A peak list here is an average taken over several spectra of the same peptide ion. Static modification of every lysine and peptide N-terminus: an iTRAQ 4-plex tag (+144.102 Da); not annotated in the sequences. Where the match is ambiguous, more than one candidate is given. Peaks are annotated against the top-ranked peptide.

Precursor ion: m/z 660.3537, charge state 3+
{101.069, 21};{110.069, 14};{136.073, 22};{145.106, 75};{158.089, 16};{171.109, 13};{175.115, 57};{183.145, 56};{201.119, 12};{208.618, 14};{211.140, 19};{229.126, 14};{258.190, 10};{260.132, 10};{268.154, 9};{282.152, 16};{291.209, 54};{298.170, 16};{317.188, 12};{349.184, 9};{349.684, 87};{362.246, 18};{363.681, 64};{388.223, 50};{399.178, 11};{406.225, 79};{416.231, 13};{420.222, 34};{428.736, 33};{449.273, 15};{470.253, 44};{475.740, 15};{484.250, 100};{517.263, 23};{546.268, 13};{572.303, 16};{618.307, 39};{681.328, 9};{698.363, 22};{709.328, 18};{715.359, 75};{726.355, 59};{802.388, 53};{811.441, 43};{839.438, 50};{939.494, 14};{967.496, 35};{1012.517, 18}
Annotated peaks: 175.115: y1+ +R, 317.188: y3+ +AA, 388.223: y4+ +A, 517.263: y5+ +E, 618.307: y6+ +T, 715.359: y7+ +P, 802.388: y8+ +S, 1012.517: y10+ +PL, 260.132: b1+ +D, 416.231: b2+ +R, 208.618: b2++, 282.152: b3++ +F, 726.355: b4+ +Y, 363.681: b4++, 839.438: b5+ +I, 420.222: b5++, 967.496: b6+ +Q, 484.250: b6++, 158.089: y1-NH3+, 229.126: y2-NH3+, 546.268: b3-NH3+, 709.328: b4-NH3+, 475.740: b6-NH3++, 698.363: a4+, 811.441: a5+, 939.494: a6+, 183.145: internal PL-CO, 201.119: internal LS, 211.140: internal PL, 298.170: internal PLS, 399.178: internal PTEA, 101.069: Imm-Q, 136.073: Imm-Y, 145.106: tag ion
Rank 1: DRFYIQPLSPTEAAAR (high, 99%)
Formula: C86[13C]3H139N24[15N]O26
Monoisotopic mass: 1978.0394 Da
Protein match: Oxygen-evolving enhancer protein 3-2, chloroplastic (PSBQ2, Q41932)
Location: 117-132
Species: Arabidopsis thaliana

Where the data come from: The specimen is from Arabidopsis thaliana. Fragmentation was carried out by HCD.